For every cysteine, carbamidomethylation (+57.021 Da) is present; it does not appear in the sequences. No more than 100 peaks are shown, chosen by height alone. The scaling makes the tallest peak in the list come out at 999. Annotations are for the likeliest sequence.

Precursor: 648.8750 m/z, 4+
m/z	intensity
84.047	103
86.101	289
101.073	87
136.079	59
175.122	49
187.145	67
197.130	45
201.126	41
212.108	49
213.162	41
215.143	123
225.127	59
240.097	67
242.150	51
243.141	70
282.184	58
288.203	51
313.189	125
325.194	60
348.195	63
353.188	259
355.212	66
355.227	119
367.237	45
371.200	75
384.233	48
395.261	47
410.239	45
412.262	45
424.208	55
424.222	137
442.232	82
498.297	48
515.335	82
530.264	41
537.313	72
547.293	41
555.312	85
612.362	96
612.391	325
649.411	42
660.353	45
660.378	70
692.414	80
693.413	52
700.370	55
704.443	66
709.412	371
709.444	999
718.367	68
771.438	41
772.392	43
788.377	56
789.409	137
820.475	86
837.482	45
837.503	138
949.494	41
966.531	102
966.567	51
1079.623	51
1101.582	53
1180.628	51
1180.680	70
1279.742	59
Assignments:
709.444: y6
612.391: y5
353.188: b3-18
837.503: y7
789.409: b7
424.222: b4-18
313.189: internal LQA
215.143: a2
355.227: y6^2+
966.531: y8
820.475: y7-17
555.312: b5
442.232: b4
515.335: y4
692.414: y6-17
371.200: b3
537.313: b5-18
1180.680: y10
718.367: b6
348.195: internal ALY
225.127: b2-18
136.079: Y immonium
1279.742: y11
700.370: b6-18
1101.582: b10
693.413: y6-17 M+1
288.203: y2
242.150: internal LQ
1079.623: y9
175.122: y1
498.297: y4-17
837.482: y15-17^2+
772.392: b7-17
201.126: internal VT
213.162: internal LV
949.494: y8-17
Leading candidate: ELQALYALQALVVTLEQPPNLLR
Estimated confidence: 0.99
Modified residues: none; Monoisotopic mass: 2591.4687 Da; Matched intensity: 64%; Bond coverage: 16 of 22; Source protein: Eukaryotic translation initiation factor 4 gamma 1 (EIF4G1, Q04637); Residues: 1521-1543; Protein's organism: Homo sapiens; Observed mass: 2591.471 Da; Residues the ladder does not order: E1-Q3, L8-A10, L11-V12, N20-L21

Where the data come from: The analysed material came from Homo sapiens. Proteins were subjected to digestion with trypsin. Instrument | TripleTOF 5600.